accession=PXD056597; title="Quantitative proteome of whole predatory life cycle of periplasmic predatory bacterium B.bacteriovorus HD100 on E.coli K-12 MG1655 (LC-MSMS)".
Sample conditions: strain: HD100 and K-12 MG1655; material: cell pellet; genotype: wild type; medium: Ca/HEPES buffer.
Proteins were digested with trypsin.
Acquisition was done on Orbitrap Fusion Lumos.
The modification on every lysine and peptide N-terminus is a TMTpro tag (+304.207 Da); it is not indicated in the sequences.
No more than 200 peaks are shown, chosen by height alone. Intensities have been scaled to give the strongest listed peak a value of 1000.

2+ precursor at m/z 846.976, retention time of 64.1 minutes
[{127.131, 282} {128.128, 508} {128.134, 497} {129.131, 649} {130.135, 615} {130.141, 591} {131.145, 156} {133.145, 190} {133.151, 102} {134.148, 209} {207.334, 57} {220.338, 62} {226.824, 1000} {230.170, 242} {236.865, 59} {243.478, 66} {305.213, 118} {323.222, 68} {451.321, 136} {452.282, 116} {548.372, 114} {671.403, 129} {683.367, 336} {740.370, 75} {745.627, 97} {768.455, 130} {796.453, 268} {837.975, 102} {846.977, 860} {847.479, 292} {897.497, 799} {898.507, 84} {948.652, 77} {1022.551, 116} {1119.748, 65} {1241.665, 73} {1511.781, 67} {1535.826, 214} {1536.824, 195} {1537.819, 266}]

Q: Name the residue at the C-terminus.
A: Lysine, written K.

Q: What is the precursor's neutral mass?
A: Applying (m/z − 1.00728) × 2 yields 1691.937 Da.

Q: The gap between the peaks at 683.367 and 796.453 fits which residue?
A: The step is 113.086; leucine or isoleucine (L/I) has residue mass 113.084 and matches it.

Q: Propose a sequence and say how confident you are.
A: FSGSIPEGYK
Conf.: firm, 99%

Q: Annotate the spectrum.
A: 451.32 = y1, 671.40 = y3, 897.50 = y5, 1241.67 = y9, 452.28 = b1, 683.37 = b4, 796.45 = b5, 1022.55 = b7, 768.46 = a5, 837.98 = parent-H2O²⁺, 846.98 = parent²⁺, 305.21 = cleaved tag, 127.13 = reporter ion, 128.13 = reporter ion, 128.13 = reporter ion, 129.13 = reporter ion, 130.14 = reporter ion, 130.14 = reporter ion, 131.15 = reporter ion, 133.15 = reporter ion, 133.15 = reporter ion, 134.15 = reporter ion, 847.48 = parent²⁺ 13C, 898.51 = y5 13C

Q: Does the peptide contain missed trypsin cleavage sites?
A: No site was missed.

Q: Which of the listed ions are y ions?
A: y1, y3, y5 and y9.

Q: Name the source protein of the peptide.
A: Putative protease (Bd1541, Q6MMT2), residues 153 to 162.

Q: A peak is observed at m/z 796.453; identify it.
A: Peak at m/z 796.453, assigned b5: the first 5 residues (FSGSI), charge 1+.